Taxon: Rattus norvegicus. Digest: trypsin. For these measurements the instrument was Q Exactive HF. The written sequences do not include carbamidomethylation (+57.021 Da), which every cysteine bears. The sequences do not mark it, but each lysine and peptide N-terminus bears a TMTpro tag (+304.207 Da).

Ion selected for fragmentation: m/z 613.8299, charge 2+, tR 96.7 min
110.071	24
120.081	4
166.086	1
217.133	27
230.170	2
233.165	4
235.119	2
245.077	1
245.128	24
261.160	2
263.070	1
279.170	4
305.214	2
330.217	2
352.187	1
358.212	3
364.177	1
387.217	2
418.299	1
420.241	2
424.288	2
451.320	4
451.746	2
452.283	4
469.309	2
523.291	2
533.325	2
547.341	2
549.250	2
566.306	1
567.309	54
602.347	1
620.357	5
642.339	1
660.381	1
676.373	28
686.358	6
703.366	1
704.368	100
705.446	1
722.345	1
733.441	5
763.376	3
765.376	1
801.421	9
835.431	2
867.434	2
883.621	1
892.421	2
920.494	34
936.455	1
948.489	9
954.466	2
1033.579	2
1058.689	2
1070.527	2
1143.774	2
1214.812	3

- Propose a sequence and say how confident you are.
  FDHPFIF (98%)

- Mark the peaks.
  704.37: b3 | 567.31: b2 | 920.49: a5 | 676.37: a3 | 217.13: int. PF-CO | 110.07: H immonium | 245.13: int. PF | 948.49: b5 | 801.42: b4 | 686.36: b3-H2O | 120.08: F immonium | 452.28: b1 | 279.17: y2 | 358.21: int. PFI | 235.12: int. HP | 305.21: whole tag | 261.16: y2-H2O | 523.29: y4 | 424.29: a1 | 166.09: y1